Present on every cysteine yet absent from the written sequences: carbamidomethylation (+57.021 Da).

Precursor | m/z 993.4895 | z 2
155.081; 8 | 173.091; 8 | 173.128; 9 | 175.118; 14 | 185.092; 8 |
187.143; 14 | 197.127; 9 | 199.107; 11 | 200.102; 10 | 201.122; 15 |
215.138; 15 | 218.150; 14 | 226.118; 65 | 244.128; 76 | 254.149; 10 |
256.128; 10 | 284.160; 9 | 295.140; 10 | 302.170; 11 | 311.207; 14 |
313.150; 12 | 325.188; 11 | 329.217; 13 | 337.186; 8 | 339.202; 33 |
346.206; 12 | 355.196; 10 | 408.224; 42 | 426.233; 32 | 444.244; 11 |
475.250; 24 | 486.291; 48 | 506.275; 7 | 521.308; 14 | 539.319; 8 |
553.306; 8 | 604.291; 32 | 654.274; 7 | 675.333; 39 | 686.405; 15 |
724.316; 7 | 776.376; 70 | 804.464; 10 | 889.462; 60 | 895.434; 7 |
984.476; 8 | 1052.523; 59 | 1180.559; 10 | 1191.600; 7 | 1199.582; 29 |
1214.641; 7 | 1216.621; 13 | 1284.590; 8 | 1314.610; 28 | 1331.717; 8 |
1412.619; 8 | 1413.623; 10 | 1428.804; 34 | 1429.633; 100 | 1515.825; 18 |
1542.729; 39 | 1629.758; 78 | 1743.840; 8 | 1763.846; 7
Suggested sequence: AATLSIDDFYLTAEEQAK (almost certain, 99%)
Mass error: +0.8 ppm | Explained intensity: 69% | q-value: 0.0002 | Order not fixed by the main ion series: A1-T3, A17-K18
Peak identities:
155.081,internal-AT-H2O
173.091,internal-AT
187.143,internal-TL-CO
197.127,internal-TL-H2O
200.102,internal-QA
201.122,y2-NH3
215.138,internal-TL
218.150,y2
226.118,b3-H2O
244.128,b3
284.160,internal-TLS-H2O
302.170,internal-TLS
339.202,b4-H2O
346.206,y3
426.233,b5-H2O
444.244,b5
475.250,y4
539.319,b6-H2O
604.291,y5
675.333,y6
776.376,y7
889.462,y8
984.476,precursor-H2O^2
1052.523,y9
1199.582,y10
1314.610,y11
1412.619,y12-NH3
1413.623,y12-NH3 13C
1429.633,y12
1542.729,y13
1629.758,y14

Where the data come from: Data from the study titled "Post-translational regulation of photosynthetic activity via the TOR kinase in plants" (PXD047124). Sample origin: Nicotiana benthamiana. The study asks how TOR kinase regulates the chloroplast ppGpp synthase RSH3. Proteomic runs in Nicotiana benthamiana leaves test proximity labelling of proteins by TurboID-LST8 against a TurboID-YFP control (with or without co-expressed RSH3-GFP, 30 min or 2 h biotin). They also map phosphosites on immunoprecipitated RSH3 N-terminal region-GFP after TOR inhibition with AZD-8055 or a mock control. Experimental condition: material: leaf; treatment: biotin labelling; time: 2 h; extract: streptavidin enrichment of biotinylated proteins. Protein digestion was performed with trypsin. The peptide ions were fragmented by HCD; the mass spectrometer was Q Exactive.